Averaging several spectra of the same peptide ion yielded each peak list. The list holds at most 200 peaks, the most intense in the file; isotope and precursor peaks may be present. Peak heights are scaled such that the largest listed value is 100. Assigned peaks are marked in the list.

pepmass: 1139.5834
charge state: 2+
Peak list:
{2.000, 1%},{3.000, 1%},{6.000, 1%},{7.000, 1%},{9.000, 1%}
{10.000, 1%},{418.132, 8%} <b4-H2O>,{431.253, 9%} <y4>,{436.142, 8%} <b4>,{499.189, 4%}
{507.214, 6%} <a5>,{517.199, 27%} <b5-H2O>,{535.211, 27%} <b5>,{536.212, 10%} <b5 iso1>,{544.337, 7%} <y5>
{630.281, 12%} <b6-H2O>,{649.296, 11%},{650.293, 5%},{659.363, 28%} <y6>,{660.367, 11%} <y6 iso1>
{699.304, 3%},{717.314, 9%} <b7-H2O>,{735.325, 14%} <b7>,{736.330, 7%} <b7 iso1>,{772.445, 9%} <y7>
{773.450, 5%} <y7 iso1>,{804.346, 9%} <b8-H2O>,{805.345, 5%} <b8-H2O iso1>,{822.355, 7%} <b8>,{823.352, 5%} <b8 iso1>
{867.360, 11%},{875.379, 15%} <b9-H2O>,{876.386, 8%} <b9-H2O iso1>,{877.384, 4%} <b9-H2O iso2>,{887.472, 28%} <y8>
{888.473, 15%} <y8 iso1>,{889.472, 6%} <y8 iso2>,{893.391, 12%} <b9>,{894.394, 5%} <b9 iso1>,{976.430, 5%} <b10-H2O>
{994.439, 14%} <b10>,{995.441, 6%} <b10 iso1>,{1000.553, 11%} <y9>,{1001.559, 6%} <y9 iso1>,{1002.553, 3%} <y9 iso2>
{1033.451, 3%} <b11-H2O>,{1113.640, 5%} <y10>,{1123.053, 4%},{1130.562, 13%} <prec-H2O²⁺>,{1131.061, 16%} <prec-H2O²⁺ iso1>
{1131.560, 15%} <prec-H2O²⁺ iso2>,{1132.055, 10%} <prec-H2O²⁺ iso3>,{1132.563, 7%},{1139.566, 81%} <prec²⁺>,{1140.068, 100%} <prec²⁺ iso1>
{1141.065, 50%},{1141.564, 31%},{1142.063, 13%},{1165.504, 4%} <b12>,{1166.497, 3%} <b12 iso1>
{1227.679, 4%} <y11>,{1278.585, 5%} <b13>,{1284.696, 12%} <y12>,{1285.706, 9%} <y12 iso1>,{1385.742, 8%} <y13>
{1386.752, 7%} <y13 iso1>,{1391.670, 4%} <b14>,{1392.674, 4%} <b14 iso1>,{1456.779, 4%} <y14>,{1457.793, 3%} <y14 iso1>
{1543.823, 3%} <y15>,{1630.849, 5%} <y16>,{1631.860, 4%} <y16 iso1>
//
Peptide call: SSC[Carbamidomethyl]TVISSATGNLIDIDLNAVK
Assignment confidence: 0.99
Could also be: none found
Chemical formula: C95H164N26O36S; Calculated mass: 2277.1522 Da; Bond coverage: 15 of 21

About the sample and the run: Source organism: Zea mays. The experiment used CID for fragmentation.